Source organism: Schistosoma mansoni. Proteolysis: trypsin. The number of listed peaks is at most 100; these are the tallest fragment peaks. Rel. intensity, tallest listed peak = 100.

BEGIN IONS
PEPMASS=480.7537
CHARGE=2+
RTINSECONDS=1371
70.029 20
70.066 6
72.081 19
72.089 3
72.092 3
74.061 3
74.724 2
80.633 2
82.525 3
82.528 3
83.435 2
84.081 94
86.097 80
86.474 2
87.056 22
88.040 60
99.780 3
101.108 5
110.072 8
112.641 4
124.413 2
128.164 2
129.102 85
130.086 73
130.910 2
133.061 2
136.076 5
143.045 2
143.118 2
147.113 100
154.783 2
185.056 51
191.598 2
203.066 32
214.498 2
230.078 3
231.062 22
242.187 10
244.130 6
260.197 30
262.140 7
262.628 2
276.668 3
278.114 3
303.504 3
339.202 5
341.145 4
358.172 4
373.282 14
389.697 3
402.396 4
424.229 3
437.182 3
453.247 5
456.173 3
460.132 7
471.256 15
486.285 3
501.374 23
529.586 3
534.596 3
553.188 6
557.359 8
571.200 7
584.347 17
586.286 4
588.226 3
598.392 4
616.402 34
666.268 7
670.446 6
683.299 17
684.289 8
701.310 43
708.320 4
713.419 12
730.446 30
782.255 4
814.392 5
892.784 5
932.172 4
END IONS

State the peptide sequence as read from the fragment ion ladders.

For the precursor at m/z 480.7537 in charge state 2+, the neutral mass is 959.493 Da.

y series read C-terminus first; origin at water plus a proton (19.018):
y1 147.113: +128.095 = K
y2 260.197: +113.084 = L/I
y3 373.282: +113.085 = L/I
y4 501.374: +128.092 = K
y5 616.402: +115.028 = D
y6 730.446: +114.044 = N
Last y ion to MH+: 230.05 = tentatively D + D

b series (read from the N-terminus; start 1.007, a proton):
b2 231.062: +230.055 = tentatively D + D
b4 460.132: +229.070 = perhaps D + N (order unknown)
b5 588.226: +128.094 = K
b6 701.310: +113.084 = L/I
b7 814.392: +113.082 = L/I
From the end of the b ladder to the whole peptide (MH+, less water): 128.10 = K

Partial sequence: <gap 230.055>NDKLLK. L is written for L/I.

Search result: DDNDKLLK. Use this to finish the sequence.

DD accounts for the 230.055 gap (calc. 230.054).
The peptide's calculated mass is 959.492 Da.

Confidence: very strong
Peak annotations: 84.081 immonium K-NH3; 86.097 immonium L/I; 87.056 immonium N; 88.040 a1; 101.108 immonium K; 129.102 y1-H2O; 130.086 y1-NH3; 147.113 y1; 203.066 a2; 230.078 internal DN; 231.062 b2; 242.187 y2-H2O; 244.130 internal DK; 260.197 y2; 358.172 internal NDK; 373.282 y3; 460.132 b4; 471.256 internal NDKL; 501.374 y4; 571.200 b5-NH3; 588.226 b5; 598.392 y5-H2O; 616.402 y5; 683.299 b6-H2O; 684.289 b6-NH3; 701.310 b6; 713.419 y6-NH3; 730.446 y6; 814.392 b7